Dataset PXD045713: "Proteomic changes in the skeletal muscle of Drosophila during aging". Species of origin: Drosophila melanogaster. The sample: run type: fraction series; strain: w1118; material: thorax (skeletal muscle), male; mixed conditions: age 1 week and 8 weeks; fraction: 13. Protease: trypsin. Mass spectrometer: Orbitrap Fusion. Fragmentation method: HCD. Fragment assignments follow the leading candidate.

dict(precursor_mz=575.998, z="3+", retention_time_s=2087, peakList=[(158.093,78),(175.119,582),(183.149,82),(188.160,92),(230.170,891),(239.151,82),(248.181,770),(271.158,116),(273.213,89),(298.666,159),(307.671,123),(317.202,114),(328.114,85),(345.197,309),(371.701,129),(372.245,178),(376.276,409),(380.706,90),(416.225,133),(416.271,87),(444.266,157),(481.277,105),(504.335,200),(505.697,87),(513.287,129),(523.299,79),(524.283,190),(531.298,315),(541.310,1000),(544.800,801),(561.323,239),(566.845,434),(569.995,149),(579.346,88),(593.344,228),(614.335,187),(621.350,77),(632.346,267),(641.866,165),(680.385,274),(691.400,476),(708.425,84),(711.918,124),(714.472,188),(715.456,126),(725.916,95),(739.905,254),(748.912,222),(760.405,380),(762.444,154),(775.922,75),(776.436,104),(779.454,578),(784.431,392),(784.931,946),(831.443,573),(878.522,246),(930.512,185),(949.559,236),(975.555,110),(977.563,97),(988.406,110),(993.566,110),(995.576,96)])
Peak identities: 175.119 y1 | 541.310 y5 | 271.158 y5++ | 691.400 y13++ | 345.197 b1 | 444.266 b2 | 531.298 b3 | 632.346 b4 | 760.405 b5 | 831.443 b6 | 930.512 b7 | 593.344 b9++ | 641.866 b10++ | 725.916 b12++ | 776.436 b13++ | 158.093 y1-NH3 | 523.299 y5-H2O | 524.283 y5-NH3 | 680.385 y6-NH3 | 779.454 y7-NH3 | 878.522 y8-NH3 | 949.559 y9-NH3 | 513.287 b3-H2O | 614.335 b4-H2O | 317.202 a1 | 416.271 a2 | 569.995 precursor-H2O+++ | 230.170 whole tag
First choice: [TMT6plex]-DVSTQAVVRPPATR
Posterior probability: 0.99
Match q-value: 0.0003; Neutral mass: 1724.972 Da; Order taken from the database: V8-R9, P11-A12